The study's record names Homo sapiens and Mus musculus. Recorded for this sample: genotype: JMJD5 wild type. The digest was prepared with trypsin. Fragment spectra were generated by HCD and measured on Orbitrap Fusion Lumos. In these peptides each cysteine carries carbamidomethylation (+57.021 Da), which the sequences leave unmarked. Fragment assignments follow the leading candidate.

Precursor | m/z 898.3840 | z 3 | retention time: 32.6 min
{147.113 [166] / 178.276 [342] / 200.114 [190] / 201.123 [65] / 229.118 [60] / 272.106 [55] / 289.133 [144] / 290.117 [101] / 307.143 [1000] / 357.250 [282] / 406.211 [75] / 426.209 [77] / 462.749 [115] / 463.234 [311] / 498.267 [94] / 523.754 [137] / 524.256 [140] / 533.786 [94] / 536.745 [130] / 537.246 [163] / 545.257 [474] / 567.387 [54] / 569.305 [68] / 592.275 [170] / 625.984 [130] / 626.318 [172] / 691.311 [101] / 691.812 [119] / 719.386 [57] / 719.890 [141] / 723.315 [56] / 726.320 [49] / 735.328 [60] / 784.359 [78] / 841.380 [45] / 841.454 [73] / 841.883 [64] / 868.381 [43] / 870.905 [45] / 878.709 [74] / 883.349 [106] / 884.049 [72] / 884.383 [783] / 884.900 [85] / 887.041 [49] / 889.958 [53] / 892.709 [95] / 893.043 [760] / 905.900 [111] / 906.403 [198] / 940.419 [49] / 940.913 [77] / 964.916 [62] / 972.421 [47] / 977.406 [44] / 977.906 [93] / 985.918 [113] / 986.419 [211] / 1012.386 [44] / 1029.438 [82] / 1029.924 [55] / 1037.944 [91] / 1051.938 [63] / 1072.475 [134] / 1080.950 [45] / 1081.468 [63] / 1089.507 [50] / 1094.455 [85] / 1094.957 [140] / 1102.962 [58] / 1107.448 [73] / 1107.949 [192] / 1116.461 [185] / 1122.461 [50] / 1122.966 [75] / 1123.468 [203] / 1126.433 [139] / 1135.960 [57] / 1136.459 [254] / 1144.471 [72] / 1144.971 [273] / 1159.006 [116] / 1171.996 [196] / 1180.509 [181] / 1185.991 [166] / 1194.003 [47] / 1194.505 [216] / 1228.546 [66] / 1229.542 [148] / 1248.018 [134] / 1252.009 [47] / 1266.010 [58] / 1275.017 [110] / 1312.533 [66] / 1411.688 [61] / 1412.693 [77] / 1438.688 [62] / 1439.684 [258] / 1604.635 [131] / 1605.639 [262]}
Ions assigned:
| m/z | ion |
|---|---|
| 147.113 | y1 |
| 307.143 | y2 |
| 406.211 | y3 |
| 463.234 | y4 |
| 592.275 | y5 |
| 723.315 | y6 |
| 883.349 | y7 |
| 1012.386 | y8 |
| 1126.433 | y9 |
| 1312.533 | y11 |
| 1604.635 | y13 |
| 200.114 | b1 |
| 426.209 | b3 |
| 1089.507 | b9 |
| 545.257 | b9^2+ |
| 691.311 | b11^2+ |
| 784.359 | b13^2+ |
| 841.380 | b14^2+ |
| 905.900 | b15^2+ |
| 985.918 | b16^2+ |
| 1144.471 | b19^2+ |
| 1194.003 | b20^2+ |
| 289.133 | y2-H2O |
| 290.117 | y2-NH3 |
| 1072.475 | b9-NH3 |
| 536.745 | b9-NH3^2+ |
| 726.320 | b12-NH3^2+ |
| 1107.448 | b18-NH3^2+ |
| 1135.960 | b19-NH3^2+ |
| 892.709 | prec-NH3^3+ |
| 537.246 | b9-NH3^2+ isotope |
| 691.812 | b11^2+ isotope |
| 841.883 | b14^2+ isotope |
| 906.403 | b15^2+ isotope |
| 986.419 | b16^2+ isotope |
ID: [Carbamyl]-RPEGRTYADYESVNECMEGVCK
Estimated confidence: 0.80